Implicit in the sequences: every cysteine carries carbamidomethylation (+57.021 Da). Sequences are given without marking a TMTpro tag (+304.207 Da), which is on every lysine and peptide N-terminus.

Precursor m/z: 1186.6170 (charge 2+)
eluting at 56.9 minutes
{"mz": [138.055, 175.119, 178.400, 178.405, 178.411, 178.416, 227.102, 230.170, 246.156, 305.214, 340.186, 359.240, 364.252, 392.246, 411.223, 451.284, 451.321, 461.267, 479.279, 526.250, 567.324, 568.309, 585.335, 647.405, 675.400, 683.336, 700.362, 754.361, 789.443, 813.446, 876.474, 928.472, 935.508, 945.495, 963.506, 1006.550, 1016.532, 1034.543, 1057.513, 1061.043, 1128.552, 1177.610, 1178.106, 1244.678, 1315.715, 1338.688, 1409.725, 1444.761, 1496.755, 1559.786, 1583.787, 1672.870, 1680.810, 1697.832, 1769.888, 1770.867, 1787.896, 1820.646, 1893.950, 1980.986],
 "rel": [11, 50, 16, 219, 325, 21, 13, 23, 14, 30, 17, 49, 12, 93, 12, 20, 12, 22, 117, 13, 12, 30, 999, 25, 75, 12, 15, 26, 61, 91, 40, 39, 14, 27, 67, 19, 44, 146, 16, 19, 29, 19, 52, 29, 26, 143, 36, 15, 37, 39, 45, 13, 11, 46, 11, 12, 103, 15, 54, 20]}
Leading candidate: SSPVNSSAPLAEDIDPELAR (very high, 99%)
Backbone bonds with an ion: 16 of 19
Source protein: Hepatocyte growth factor-regulated tyrosine kinase substrate (HGS, O14964)
Position in protein: 309-328
Measured neutral mass: 2371.219 Da
Specificity: one end was not made by the enzyme
Peak assignments: 175.119: y1+, 227.102: PE internal, 246.156: y2+, 305.214: intact tag, 340.186: PEL internal, 359.240: y3+, 364.252: a1+, 392.246: b1+, 411.223: PLAE internal, 451.284: a2+, 461.267: b2-H2O+, 479.279: b2+, 526.250: PLAED internal, 567.324: y5-H2O+, 568.309: y5-NH3+, 585.335: y5+, 647.405: a4+, 675.400: b4+, 683.336: y6-NH3+, 700.362: y6+, 789.443: b5+, 813.446: y7+, 876.474: b6+, 928.472: y8+, 935.508: a7+, 945.495: b7-H2O+, 963.506: b7+, 1006.550: a8+, 1016.532: b8-H2O+, 1034.543: b8+, 1057.513: y9+, 1128.552: y10+, 1177.610: prec-H2O++, 1178.106: prec-NH3++, 1244.678: b10+, 1315.715: b11+, 1338.688: y12+, 1409.725: y13+, 1444.761: b12+, 1496.755: y14+, 1559.786: b13+, 1583.787: y15+, 1672.870: b14+, 1680.810: y16-NH3+, 1697.832: y16+, 1769.888: b15-H2O+, 1770.867: b15-NH3+, 1787.896: b15+, 1893.950: y18+, 1980.986: y19+

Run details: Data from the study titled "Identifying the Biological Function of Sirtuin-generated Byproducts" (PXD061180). The material is from Homo sapiens. Enzymatic digestion was performed using trypsin. MS2 spectra: HCD, acquired on Orbitrap Fusion Lumos.